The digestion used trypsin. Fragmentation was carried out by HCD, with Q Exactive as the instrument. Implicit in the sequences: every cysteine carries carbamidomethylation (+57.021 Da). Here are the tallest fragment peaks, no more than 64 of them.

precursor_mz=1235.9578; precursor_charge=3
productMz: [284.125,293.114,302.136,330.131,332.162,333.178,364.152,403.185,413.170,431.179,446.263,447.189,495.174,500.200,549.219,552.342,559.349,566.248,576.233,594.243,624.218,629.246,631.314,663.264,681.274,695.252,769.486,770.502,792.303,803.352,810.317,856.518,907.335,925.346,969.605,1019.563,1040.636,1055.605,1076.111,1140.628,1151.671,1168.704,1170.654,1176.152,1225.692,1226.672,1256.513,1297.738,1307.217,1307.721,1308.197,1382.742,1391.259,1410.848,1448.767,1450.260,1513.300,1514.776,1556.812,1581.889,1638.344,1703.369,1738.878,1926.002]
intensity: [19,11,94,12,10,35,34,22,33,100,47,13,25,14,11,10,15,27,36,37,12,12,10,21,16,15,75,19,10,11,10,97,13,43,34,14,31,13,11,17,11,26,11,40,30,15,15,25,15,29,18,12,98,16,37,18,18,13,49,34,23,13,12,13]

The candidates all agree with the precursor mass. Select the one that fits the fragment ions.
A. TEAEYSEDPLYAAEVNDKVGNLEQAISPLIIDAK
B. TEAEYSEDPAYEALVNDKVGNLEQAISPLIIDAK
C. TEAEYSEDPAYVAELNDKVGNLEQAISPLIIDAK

Option C, TEAEYSEDPAYVAELNDKVGNLEQAISPLIIDAK.

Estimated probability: 99%
What each peak is: 284.125 -> b3-18, 293.114 -> int EY, 302.136 -> b3, 330.131 -> int EAE, 332.162 -> int PAY, 333.178 -> y3, 364.152 -> int AEY, 403.185 -> a4, 413.170 -> b4-18, 431.179 -> b4, 446.263 -> y4, 447.189 -> int DPAY, 495.174 -> int YSED, 552.342 -> int PLIID, 559.349 -> y5, 566.248 -> a5, 576.233 -> b5-18, 594.243 -> b5, 631.314 -> int PAYVAE, 663.264 -> b6-18, 681.274 -> b6, 769.486 -> y7, 792.303 -> b7-18, 810.317 -> b7, 856.518 -> y8, 907.335 -> b8-18, 925.346 -> b8, 969.605 -> y9, 1019.563 -> y19^2+, 1040.636 -> y10, 1076.111 -> y20^2+, 1140.628 -> y21^2+, 1151.671 -> y11-17, 1168.704 -> y11, 1176.152 -> y22^2+, 1225.692 -> y23^2+, 1256.513 -> b11, 1297.738 -> y12, 1307.217 -> y24^2+, 1307.721 -> y24^2+ isotope, 1382.742 -> y26-17^2+, 1391.259 -> y26^2+, 1448.767 -> y27^2+, 1513.300 -> y28^2+, 1556.812 -> y29^2+, 1581.889 -> y15, 1638.344 -> y30^2+